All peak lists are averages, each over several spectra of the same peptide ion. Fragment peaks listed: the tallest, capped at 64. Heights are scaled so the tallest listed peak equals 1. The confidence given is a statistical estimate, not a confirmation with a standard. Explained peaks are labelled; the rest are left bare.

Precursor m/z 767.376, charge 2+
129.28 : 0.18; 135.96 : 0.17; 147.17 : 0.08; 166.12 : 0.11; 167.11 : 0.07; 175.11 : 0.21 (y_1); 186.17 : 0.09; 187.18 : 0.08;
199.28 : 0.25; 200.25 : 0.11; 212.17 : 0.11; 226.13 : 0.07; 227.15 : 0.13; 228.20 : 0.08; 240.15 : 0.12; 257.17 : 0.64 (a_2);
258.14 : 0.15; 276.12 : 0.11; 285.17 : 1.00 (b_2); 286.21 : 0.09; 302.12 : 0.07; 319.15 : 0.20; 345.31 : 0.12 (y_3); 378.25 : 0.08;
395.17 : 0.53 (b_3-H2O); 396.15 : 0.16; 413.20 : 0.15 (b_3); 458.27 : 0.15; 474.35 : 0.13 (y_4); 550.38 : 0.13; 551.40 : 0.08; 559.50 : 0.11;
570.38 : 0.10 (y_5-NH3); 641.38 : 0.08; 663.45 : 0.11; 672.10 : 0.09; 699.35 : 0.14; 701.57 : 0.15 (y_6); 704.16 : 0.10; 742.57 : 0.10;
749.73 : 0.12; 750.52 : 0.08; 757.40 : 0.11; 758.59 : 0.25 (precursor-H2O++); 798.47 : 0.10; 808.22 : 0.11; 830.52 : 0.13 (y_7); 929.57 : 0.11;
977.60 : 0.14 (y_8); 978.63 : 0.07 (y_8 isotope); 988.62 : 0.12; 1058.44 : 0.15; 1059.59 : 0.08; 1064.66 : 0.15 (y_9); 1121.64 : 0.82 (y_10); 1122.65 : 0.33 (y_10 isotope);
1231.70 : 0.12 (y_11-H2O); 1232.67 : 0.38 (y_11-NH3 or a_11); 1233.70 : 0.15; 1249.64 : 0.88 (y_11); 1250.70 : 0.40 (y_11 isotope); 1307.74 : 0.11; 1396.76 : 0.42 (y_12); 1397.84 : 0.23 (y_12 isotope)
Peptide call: HFQGSFENLEAVR, probability 99%
Modifications: none
Elemental formula: C68H100N20O21
Calculated mass: 1532.7372 Da
Explained intensity: 60%
Stretches of unproven order: N8-L9, A11-V12

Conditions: Sample origin: Zea mays. These are HCD spectra. The fragment scans are low resolution (about ±0.5 m/z).